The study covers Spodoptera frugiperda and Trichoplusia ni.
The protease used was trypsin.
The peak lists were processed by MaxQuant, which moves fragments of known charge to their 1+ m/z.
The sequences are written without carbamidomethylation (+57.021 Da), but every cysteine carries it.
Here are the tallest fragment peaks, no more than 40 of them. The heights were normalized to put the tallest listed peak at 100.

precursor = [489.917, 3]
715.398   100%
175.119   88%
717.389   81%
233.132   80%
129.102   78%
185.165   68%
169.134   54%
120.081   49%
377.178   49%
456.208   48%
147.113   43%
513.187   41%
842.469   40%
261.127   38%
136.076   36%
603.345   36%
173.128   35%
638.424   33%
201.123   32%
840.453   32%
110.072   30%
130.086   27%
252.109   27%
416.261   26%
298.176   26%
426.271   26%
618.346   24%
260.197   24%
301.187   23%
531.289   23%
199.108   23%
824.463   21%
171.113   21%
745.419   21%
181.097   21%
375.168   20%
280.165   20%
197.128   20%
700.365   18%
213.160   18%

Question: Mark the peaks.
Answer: 110.072 immonium H, 175.119 y1, 252.109 b2, 375.168 internal-M[Oxidation]NI, 416.261 y3, 513.187 b4, 531.289 y4, 745.419 y6, 824.463 y7-H2O, 842.469 y7

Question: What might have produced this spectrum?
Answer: NHM[Oxidation]NIPTIDQLR, 0.99

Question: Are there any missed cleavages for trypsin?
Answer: Missed cleavages: none.

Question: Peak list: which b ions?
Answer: b2 and b4.